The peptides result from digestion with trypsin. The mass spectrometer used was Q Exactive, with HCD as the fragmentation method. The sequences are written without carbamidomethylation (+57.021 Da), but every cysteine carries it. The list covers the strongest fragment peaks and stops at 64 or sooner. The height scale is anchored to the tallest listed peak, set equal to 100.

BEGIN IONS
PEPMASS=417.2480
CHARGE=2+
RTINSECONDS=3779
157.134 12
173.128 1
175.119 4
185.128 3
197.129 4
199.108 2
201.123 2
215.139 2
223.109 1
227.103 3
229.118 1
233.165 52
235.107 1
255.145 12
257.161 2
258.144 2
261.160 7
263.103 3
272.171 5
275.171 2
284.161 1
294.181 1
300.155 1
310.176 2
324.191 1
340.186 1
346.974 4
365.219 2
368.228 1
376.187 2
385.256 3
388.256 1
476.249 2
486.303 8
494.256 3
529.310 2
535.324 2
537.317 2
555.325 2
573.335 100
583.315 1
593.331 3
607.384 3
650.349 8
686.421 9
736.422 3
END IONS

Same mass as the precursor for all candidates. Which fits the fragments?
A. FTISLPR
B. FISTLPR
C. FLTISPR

Choice B, FISTLPR. The b and y ions that match come to 4 for A, 7 for B and 5 for C.

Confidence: 0.99
Peak identities:
573.335,y5
233.165,a2
255.145,y2-17
686.421,y6
486.303,y4
261.160,b2
272.171,y2
175.119,y1
197.129,internal TL-18
385.256,y3
215.139,internal TL
555.325,y5-18
201.123,internal IS
368.228,y3-17
173.128,internal IS-28